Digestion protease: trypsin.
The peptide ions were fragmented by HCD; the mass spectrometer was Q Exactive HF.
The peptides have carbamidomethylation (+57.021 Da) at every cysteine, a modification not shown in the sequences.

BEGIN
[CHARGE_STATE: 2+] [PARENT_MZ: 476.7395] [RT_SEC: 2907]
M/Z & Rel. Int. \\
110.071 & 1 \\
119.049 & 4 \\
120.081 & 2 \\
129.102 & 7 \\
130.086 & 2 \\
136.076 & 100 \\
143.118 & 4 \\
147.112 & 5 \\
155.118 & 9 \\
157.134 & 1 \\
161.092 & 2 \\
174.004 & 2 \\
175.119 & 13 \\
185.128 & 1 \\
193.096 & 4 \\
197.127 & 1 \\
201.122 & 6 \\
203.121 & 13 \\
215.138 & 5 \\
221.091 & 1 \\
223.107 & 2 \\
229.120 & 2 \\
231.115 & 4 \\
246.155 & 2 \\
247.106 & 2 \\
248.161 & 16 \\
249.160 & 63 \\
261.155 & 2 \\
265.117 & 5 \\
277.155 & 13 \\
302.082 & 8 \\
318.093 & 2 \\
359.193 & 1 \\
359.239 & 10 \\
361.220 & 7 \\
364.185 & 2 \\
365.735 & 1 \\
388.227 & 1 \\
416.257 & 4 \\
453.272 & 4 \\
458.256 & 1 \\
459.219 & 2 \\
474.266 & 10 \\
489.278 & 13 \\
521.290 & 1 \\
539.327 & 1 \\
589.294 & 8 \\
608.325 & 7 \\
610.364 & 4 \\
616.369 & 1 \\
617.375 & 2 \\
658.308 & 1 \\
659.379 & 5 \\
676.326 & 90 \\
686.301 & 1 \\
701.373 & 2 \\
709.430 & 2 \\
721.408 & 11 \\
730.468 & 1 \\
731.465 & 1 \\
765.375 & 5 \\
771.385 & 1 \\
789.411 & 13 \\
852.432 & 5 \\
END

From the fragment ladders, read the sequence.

The precursor sits at m/z 476.7395 with charge 2+, so the neutral mass is 951.464 Da.

y ions, from the C-terminus, starting at water plus a proton (19.018):
y1 175.119: +156.101 = R
y2 246.155: +71.036 = A
y3 359.239: +113.084 = L/I
y4 474.266: +115.027 = D
y5 589.294: +115.028 = D
y6 676.326: +87.032 = S
y7 789.411: +113.085 = L/I
Intact peptide (MH+) less the final y ion: 163.06 = Y

Reading the b ions from the N-terminus, with a proton (1.007) as the start:
b2 277.155: +276.148 = perhaps L/I + Y (order unknown)
b3 364.185: +87.030 = S

Match: YLSDDIAR, calculated mass 951.466 Da. Caveat: nothing in these steps tells L from I.

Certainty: near certain
Assignments: 136.076 imm. Y | 157.134 int IA-CO | 175.119 y1 | 185.128 int IA | 201.122 int LS | 229.120 int DI | 246.155 y2 | 249.160 a2 | 277.155 b2 | 318.093 int SDD | 359.239 y3 | 364.185 b3 | 474.266 y4 | 589.294 y5 | 676.326 y6 | 789.411 y7